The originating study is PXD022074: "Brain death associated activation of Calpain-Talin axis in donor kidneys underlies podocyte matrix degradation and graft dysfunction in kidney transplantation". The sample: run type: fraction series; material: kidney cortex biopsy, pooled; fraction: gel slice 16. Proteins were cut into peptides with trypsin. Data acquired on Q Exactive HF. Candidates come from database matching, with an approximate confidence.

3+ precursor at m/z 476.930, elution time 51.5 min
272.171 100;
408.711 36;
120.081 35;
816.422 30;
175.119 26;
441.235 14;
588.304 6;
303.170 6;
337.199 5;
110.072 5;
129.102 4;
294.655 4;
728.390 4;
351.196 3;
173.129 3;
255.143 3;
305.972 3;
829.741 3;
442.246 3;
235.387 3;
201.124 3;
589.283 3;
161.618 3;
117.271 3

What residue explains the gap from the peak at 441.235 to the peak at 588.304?
With a residue mass of 147.068, phenylalanine (F) matches the gap of 147.069.

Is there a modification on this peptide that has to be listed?
No.

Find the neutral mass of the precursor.
M = (m/z − 1.00728) × 3 = 1427.768 Da.

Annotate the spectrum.
175.119 [y(1)]; 272.171 [y(2)]; 728.390 [y(6)]; 441.235 [b(3)]; 588.304 [b(4)]; 294.655 [b(4)++]; 351.196 [b(5)++]; 816.422 [b(6)]; 408.711 [b(6)++]; 255.143 [y(2)-NH3]; 110.072 [Imm-H]; 120.081 [Imm-F]

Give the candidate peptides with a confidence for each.
FRHFLDIIDPR
Posterior probability: 99%
Other candidates: none in contention